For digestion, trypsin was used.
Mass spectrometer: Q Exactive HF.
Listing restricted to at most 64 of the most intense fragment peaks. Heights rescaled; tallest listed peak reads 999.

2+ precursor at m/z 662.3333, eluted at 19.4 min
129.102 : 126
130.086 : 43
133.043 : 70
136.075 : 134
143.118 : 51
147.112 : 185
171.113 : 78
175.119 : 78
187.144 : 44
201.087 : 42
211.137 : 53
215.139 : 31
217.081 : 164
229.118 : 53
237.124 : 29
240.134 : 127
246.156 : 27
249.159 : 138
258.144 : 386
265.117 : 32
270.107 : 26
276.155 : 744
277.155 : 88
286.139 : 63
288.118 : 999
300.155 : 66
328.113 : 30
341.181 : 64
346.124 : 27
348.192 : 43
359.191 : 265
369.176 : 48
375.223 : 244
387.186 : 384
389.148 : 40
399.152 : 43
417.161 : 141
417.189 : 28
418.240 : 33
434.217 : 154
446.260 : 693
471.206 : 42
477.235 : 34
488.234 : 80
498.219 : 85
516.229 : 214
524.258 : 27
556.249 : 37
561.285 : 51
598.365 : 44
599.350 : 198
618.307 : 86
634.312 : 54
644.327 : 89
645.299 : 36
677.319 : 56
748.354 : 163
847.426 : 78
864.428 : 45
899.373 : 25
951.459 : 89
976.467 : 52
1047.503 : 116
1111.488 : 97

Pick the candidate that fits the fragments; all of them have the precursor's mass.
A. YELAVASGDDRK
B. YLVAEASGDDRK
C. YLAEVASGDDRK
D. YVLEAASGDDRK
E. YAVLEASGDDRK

Option C, YLAEVASGDDRK. Per candidate, the matched b and y ions number 6 for A, 7 for B, 11 for C, 4 for D and 4 for E.

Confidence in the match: confident, 99%
Peak annotations:
147.112: y1
748.354: y7
249.159: a2
136.075: imm. Y
129.102: y1-H2O
1047.503: y10
277.155: b2
847.426: y8
677.319: y6
976.467: y9
130.086: y1-NH3
348.192: b3
477.235: b4
418.240: y3
524.258: y10++